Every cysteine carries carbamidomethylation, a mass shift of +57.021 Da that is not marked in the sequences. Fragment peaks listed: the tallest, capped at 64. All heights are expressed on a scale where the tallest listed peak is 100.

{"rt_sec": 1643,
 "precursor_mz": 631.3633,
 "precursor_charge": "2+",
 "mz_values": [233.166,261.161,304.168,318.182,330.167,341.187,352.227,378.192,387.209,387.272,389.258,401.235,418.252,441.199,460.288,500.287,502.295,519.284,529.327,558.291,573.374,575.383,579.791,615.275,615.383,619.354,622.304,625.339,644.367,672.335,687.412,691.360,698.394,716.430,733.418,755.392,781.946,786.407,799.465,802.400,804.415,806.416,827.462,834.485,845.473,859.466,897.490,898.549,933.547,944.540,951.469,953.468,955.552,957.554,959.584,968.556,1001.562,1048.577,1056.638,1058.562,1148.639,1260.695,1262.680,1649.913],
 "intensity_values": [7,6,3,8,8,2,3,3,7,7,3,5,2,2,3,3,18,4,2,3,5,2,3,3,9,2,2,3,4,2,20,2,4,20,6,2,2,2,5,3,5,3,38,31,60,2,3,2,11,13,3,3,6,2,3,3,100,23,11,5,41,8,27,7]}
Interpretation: IFGVT[Formyl]TLDIVR
Probability correct: 85%
Modified residues: formylation on T5 | Theoretical neutral mass: 1260.7078 Da | Matched intensity: 55% | Cleavages seen: 8 of 10 | Precursor neutral mass: 1260.712 Da
Interpreted peaks:
233.166 a2+
261.161 b2+
304.168 int(FGV)
318.182 b3+
330.167 int(VT[Formyl]T)
387.272 y3+
502.295 y4+
615.383 y5+
716.430 y6+
827.462 y7-H2O+
845.473 y7+
944.540 y8+
1001.562 y9+
1148.639 y10+

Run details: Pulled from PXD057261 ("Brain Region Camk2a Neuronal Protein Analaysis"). The sample analysed here came from Mus musculus. Experimental condition: extract: BONCAT-labelled protein enrichment (DBCO beads). The digest was prepared with trypsin. The mass spectrometer used for acquisition was timsTOF Pro.